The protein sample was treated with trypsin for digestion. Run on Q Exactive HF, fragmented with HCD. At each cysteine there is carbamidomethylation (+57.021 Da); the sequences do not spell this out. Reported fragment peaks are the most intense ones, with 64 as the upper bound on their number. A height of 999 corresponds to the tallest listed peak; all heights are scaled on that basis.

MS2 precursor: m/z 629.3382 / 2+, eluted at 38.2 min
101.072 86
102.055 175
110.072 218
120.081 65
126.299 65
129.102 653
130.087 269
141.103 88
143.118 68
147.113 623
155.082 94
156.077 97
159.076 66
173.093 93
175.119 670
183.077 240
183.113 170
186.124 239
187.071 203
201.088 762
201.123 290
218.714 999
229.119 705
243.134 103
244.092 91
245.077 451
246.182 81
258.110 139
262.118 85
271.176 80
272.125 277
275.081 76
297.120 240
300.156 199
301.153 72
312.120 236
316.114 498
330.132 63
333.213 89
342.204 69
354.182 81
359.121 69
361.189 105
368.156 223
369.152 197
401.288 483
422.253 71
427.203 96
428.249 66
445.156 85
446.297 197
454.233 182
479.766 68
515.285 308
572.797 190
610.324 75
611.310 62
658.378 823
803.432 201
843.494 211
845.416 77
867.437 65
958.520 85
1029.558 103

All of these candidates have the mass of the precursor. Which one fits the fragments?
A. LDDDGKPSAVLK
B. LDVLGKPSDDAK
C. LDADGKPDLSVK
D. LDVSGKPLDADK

Answer: C
Matching b and y ions: 5 for A, 5 for B, 14 for C and 5 for D.

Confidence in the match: 99%
Marked peaks:
658.38  y6
229.12  b2
129.10  y1-H2O
147.11  y1
515.29  y10 2+
201.12  a2
130.09  y1-NH3
843.49  y8
300.16  b3
446.30  y4
572.80  y11 2+
454.23  b9-H2O 2+
1029.56  y10
244.09  internal ADG
333.21  y3
958.52  y9
246.18  y2
301.15  internal DGK
422.25  y8 2+
359.12  internal DADG
479.77  y9 2+